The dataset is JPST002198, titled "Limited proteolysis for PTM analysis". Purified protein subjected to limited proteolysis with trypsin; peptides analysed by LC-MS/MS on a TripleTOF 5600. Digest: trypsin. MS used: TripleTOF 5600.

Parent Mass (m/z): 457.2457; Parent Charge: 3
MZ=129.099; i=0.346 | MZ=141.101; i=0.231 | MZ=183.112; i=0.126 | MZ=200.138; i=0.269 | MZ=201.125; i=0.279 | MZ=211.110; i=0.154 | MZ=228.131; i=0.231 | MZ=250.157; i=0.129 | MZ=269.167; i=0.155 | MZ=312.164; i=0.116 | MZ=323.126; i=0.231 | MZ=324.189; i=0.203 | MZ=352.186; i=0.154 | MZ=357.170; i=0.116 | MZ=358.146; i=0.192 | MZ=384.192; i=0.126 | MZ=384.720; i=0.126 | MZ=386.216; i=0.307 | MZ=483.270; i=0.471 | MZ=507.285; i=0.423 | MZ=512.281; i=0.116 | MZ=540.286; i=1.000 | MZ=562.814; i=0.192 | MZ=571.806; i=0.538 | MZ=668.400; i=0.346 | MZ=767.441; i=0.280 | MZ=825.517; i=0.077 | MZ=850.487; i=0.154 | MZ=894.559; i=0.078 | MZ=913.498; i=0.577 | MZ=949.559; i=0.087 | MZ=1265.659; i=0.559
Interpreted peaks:
* 540.286 = y6
* 571.806 = y11^2+
* 483.270 = y5
* 507.285 = y10^2+
* 386.216 = y4
* 767.441 = y8
* 200.138 = a2
* 228.131 = b2
* 211.110 = b2-17
* 850.487 = y9-64
* 357.170 = b3
* 312.164 = y3-17
* 949.559 = y10-64
Candidates, best first: {"NLEVM(+15.99)VKGPGPGR": "99%"}
Modified residues: oxidation on M5; Chemical formula: C58H100N18O18S; Theoretical neutral mass: 1368.7184 Da; Precursor error: -2.3 ppm; Bond coverage: 6 of 12; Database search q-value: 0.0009; Protein's organism: Escherichia coli; Observed mass: 1368.715 Da; Residues the ladder does not order: N1-L2, V4-M5, V6-K7, G10-R13